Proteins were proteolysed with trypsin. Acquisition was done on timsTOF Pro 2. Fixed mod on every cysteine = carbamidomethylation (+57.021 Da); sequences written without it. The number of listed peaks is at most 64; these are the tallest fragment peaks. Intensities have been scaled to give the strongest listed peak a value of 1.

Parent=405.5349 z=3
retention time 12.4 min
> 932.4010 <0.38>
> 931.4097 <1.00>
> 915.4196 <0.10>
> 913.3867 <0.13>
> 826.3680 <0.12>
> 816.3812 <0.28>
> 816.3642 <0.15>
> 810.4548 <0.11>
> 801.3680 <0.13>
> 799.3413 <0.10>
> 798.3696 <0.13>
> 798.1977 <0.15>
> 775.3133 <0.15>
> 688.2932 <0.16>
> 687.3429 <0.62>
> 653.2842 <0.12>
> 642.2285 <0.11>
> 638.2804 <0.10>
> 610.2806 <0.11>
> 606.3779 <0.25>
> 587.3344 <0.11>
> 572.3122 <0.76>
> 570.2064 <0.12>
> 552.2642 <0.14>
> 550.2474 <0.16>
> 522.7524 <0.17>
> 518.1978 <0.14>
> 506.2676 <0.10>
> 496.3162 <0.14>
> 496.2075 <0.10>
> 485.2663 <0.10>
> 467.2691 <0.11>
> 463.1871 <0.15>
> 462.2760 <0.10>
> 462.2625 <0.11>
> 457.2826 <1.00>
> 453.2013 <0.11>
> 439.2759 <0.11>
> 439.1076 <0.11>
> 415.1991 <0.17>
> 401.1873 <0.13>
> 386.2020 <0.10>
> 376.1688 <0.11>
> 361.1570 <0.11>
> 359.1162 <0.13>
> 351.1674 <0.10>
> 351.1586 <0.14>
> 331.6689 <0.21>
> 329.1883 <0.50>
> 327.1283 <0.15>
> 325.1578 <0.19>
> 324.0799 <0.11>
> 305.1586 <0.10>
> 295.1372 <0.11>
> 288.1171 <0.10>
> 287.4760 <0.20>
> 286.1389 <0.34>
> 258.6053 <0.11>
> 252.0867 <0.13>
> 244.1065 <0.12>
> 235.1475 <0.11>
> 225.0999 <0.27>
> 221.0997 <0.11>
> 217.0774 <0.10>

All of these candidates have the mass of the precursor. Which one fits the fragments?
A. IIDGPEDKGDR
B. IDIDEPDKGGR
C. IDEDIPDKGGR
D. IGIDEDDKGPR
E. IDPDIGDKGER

D, that is, IGIDEDDKGPR. b and y ions matched to peaks: 1 for A, 0 for B, 0 for C, 7 for D and 0 for E.

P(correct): 0.99
What each peak is: 329.1883 is y3, 457.2826 is y4, 572.3122 is y5, 687.3429 is y6, 816.3812 is y7, 931.4097 is y8, 522.7524 is y9++, 439.2759 is y4-H2O, 798.3696 is y7-H2O, 913.3867 is y8-H2O, 286.1389 is internal GID